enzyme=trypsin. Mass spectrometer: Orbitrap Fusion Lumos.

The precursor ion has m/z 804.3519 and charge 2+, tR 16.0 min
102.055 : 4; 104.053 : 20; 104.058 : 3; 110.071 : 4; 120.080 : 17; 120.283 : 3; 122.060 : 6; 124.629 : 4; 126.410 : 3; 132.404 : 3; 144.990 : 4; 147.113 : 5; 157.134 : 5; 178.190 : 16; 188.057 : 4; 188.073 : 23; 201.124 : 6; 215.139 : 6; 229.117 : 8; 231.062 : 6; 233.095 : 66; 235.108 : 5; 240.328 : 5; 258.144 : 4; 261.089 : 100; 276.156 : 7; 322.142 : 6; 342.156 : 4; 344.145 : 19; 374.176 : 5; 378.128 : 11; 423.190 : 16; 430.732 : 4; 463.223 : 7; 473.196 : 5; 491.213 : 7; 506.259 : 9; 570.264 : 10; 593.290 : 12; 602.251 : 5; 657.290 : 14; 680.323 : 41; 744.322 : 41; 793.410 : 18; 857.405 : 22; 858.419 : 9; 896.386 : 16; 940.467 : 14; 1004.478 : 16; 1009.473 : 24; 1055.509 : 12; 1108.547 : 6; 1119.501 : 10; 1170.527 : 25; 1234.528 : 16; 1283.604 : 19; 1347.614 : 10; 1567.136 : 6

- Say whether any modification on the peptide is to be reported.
  Yes. To report: oxidation on M11.

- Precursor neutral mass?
  Neutral mass = 2 × (m/z − 1.00728) = 1606.689 Da.

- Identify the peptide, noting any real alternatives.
  MEIDDFLSSFM[Oxidation]EK
Posterior probability: 0.99
Alternatives: none

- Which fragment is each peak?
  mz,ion
261.089,b2
233.095,a2
744.322,y6
680.323,y6-CH4SO
1170.527,y10-CH4SO
857.405,y7
104.053,imm M
344.145,int(IDD)
793.410,y7-CH4SO
120.080,imm F
1004.478,y8
423.190,y3
1234.528,y10
657.290,y5
593.290,y5-CH4SO
1055.509,y9-CH4SO
378.128,int(DDF)
1119.501,y9
570.264,y4
1347.614,y11
506.259,y4-CH4SO
229.117,int(ID)
276.156,y2
491.213,int(IDDF)
322.142,int(SSF)
201.124,int(LS)
231.062,int(DD)
147.113,y1
374.176,b3
235.108,int(SF)
258.144,y2-H2O
102.055,imm E